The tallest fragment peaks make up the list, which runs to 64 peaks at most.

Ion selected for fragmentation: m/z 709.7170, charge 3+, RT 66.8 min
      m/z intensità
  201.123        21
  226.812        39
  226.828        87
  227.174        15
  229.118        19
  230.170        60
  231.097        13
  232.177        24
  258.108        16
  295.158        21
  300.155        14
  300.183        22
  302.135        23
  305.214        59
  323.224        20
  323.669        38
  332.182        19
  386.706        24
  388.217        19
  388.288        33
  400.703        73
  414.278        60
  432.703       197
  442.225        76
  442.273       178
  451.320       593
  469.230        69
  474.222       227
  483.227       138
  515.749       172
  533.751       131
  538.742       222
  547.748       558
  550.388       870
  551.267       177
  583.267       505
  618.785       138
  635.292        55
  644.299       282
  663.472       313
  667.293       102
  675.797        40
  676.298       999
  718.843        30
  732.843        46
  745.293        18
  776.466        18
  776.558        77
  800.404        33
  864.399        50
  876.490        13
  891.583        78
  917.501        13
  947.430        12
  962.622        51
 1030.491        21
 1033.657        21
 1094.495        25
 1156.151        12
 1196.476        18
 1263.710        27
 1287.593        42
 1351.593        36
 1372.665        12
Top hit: [+304.2071]-HM[+15.9949]GW[+31.9898]TEAADLIVK[+304.2071]
ID confidence: probable
Alternative assignments: n/a
Modified residues: a TMTpro tag on the N-terminus, oxidation on M2, dioxidation on W4 and a TMTpro tag on K13
Mass error: -1.7 ppm
Intensity explained: 79%
Order not shown by the fragments: none
Peak annotations:
201.123: internal DL-CO
227.174: internal LI
229.118: internal DL
231.097: internal TE
258.108: internal AAD
295.158: b2^2+
300.155: internal ADL
302.135: internal TEA
305.214: intact tag
323.669: b3^2+
414.278: a1
432.703: b4^2+
442.273: b1
451.320: y1
474.222: b5-H2O^2+
483.227: b5^2+
538.742: b6-H2O^2+
547.748: b6^2+
550.388: y2
583.267: b7^2+
618.785: b8^2+
663.472: y3
667.293: b9-H2O^2+
676.298: b9^2+
732.843: b10^2+
776.558: y4
800.404: b4-CH4SO
864.399: b4
891.583: y5
947.430: b5-H2O
962.622: y6
1030.491: b6-CH4SO
1033.657: y7
1094.495: b6
1287.593: b9-CH4SO
1351.593: b9

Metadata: The protein sample was treated with trypsin for digestion. The peptides were measured on Orbitrap Fusion Lumos.